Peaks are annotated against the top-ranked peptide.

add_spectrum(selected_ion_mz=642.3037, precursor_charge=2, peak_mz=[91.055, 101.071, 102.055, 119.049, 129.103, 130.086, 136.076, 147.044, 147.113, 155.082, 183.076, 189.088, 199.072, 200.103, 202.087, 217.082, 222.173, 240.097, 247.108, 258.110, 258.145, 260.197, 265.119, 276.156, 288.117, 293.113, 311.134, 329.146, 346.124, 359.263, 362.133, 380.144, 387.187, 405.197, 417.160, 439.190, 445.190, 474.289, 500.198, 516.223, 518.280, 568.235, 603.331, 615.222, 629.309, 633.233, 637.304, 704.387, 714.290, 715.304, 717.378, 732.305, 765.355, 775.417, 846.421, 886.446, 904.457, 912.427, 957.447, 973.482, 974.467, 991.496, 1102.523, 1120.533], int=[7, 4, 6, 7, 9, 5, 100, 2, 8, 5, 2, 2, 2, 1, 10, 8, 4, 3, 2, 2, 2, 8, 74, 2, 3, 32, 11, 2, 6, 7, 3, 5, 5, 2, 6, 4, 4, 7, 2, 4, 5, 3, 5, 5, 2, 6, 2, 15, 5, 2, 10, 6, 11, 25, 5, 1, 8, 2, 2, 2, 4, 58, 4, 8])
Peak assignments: y1 +K at 147.11 | y2 +I at 260.20 | y3 +V at 359.26 | y4 +D at 474.29 | y5 +E at 603.33 | y6 +T at 704.39 | y7 +A at 775.42 | y8 +E at 904.46 | y9 +S at 991.50 | y10 +E at 1120.53 | b2 +YE at 293.11 | b3 +S at 380.14 | y1-18 at 129.10 | y1-17 at 130.09 | y8-18 at 886.45 | y9-18 at 973.48 | y9-17 at 974.47 | y10-18 at 1102.52 | b3-18 at 362.13 | a2 at 265.12 | int. ES-28 at 189.09 | int. ES-18 at 199.07 | int. ES at 217.08 | int. SEA at 288.12 | int. ESE at 346.12 | int. ESEA at 417.16 | int. TEDV at 445.19 | immonium E at 102.06 | immonium Y at 136.08
Interpretation: YESEATEDVIK, 0.99
Modified residues: none
Explained intensity: 74%
Bond coverage: 10 of 10
Neutral mass: 1282.593 Da

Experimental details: The sample originates from Verticillium dahliae JR2. Digestion was done with trypsin. Measured on Q Exactive HF. These are deconvoluted peaks, so an ion of higher charge, the precursor included, can appear at its 1+ m/z.